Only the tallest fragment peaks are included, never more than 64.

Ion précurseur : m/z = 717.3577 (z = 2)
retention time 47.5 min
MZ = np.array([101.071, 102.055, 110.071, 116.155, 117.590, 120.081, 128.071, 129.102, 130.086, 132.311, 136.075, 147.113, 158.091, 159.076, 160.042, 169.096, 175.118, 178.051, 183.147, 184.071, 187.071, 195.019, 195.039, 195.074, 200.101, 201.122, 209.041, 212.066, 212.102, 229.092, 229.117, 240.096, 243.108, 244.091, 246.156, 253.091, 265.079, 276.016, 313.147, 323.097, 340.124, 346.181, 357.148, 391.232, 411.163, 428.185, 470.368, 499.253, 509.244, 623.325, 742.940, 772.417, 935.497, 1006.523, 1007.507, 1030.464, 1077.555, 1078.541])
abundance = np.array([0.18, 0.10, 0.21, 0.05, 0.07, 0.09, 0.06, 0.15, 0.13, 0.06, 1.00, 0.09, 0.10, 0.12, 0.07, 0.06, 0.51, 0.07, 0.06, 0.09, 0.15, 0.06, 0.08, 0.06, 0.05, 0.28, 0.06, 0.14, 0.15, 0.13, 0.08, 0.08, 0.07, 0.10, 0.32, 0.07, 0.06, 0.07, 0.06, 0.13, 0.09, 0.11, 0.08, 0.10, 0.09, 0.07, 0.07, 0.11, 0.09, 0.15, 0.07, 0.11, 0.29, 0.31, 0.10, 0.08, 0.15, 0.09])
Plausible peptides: {"NNQAAYLQQLDR": "99%"}
Share of listed intensity explained: 49%; Taxon: Nitrospira moscoviensis
Peak annotations: 136.08 immonium Y, 175.12 y1, 1006.52 y8, 935.50 y7, 201.12 int(LD-CO), 101.07 immonium Q, 1077.56 y9, 212.07 b2-NH3, 229.09 b2, 772.42 y6, 158.09 y1-NH3, 411.16 b4-NH3, 340.12 b3-NH3, 357.15 b3, 229.12 int(LD), 243.11 int(NQ), 428.19 b4, 200.10 int(QA)

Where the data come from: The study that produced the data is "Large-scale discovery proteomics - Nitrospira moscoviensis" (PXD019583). Biological source: Nitrospira moscoviensis. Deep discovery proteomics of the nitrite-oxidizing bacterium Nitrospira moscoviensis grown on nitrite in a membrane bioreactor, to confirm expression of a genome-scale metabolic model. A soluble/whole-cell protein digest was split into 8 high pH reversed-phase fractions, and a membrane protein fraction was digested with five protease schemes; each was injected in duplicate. The enzyme used for digestion was trypsin. For these measurements the instrument was Q Exactive.